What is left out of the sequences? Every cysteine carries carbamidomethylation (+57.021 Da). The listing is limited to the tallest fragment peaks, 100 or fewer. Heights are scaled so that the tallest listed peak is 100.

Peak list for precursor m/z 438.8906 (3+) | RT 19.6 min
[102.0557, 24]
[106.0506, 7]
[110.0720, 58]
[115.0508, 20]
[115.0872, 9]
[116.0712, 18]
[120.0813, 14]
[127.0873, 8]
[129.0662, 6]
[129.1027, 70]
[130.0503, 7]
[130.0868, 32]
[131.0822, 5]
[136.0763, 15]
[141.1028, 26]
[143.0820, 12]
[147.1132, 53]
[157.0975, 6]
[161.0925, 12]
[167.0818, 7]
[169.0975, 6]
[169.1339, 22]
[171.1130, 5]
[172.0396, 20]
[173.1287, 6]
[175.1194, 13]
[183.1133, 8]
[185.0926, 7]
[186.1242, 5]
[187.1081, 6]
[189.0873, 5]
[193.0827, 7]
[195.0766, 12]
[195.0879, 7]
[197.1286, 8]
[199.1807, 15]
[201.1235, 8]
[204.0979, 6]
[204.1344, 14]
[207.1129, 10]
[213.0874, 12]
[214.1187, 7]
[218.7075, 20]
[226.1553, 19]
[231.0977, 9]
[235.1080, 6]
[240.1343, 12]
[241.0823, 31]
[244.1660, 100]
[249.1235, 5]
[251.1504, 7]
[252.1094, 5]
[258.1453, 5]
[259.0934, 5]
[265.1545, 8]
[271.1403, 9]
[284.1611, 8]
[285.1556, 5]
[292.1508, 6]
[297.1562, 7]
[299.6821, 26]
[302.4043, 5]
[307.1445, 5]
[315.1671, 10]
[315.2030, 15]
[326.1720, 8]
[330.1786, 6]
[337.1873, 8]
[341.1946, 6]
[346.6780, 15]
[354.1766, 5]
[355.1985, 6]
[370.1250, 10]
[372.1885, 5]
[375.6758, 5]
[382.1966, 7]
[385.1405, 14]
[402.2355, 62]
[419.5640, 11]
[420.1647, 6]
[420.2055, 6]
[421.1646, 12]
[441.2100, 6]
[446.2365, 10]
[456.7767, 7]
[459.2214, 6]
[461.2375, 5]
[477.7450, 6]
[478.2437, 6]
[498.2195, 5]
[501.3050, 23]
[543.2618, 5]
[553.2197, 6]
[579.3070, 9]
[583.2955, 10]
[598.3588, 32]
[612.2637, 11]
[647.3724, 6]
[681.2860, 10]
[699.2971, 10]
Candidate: EEEK[+114.0429]SPVSAPK, 0.99
Mods: a diglycine remnant of ubiquitin on K4; Chemical formula: C55H91N15O22; Calculated monoisotopic mass: 1313.6463 Da; Precursor mass error: +2.8 ppm; Intensity explained: 44%; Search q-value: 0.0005; Source protein: Krueppel-like factor 10 (KLF10, Q13118); Position in protein: 136-146; Species: Homo sapiens; Neutral mass: 1313.650 Da; Stretches of unproven order: E3-S5
Peaks accounted for: a1 at 102.0557, y1-18 at 129.1027, y1-17 at 130.0868, y1 at 147.1132, y2-18 at 226.1553, a2 at 231.0977, internal VSA-18 at 240.1343, b2-18 at 241.0823, y2 at 244.1660, internal VSA at 258.1453, b2 at 259.0934, internal SPV at 284.1611, y6(2+) at 299.6821, y3 at 315.2030, internal PVSA at 355.1985, b3-18 at 370.1250, y4 at 402.2355, internal EK[+114.0429]S-18 at 441.2100, internal EK[+114.0429]S at 459.2214, y5 at 501.3050, y6 at 598.3588, b4-18 at 612.2637, b5-18 at 699.2971

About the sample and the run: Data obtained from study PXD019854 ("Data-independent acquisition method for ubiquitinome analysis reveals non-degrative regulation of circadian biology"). Biological source: Homo sapiens. The study develops a data-independent acquisition workflow for antibody-enriched diGly (ubiquitin remnant) peptides and applies it to TNF signaling and the circadian ubiquitinome in human cell lines. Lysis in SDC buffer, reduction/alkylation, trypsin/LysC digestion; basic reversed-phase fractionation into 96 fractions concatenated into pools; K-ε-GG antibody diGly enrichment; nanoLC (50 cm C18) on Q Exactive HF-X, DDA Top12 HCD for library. Conditions of this sample: strain: U2OS; material: cells; treatment: MG132 (proteasome inhibitor); dose: 10 µM; time: 4 h; medium: DMEM with 10% fetal bovine serum; extract: diGly (K-ε-GG) antibody enrichment; fraction: pool P1. Proteins were proteolysed with trypsin. How were the ions fragmented? By HCD.